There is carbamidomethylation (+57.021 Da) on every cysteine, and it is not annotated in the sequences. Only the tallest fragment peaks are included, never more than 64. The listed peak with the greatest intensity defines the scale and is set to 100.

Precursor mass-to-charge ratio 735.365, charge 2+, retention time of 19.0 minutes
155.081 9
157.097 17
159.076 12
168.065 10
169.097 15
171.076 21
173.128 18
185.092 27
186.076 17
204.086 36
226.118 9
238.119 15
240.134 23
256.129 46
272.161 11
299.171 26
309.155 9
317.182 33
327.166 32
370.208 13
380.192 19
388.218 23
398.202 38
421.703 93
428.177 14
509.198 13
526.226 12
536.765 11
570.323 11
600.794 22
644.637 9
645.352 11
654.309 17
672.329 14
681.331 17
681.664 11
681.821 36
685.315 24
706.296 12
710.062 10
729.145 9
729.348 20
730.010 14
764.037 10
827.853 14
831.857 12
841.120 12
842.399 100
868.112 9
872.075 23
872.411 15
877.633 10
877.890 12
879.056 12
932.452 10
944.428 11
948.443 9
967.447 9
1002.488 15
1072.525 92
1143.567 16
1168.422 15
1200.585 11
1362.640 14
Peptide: SPAAAPGGTDEKPSGK - 90%
Formula: C61H100N18O24; Theoretical neutral mass: 1468.7158 Da; Share of listed intensity explained: 34%; Cleavages seen: 6 of 15; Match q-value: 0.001; Observed mass: 1468.715 Da
Matched peaks: 157.097 is a2, 185.092 is b2, 226.118 is internal APG, 238.119 is b3-18, 240.134 is internal PAA, 256.129 is b3, 299.171 is a4, 309.155 is b4-18, 327.166 is b4, 370.208 is y4-18, 380.192 is b5-18, 388.218 is y4, 398.202 is b5, 428.177 is internal PGGTD, 536.765 is y11^2, 645.352 is y6, 1072.525 is y11, 1143.567 is y12

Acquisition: The digest was prepared with trypsin. Peptides were fragmented with HCD.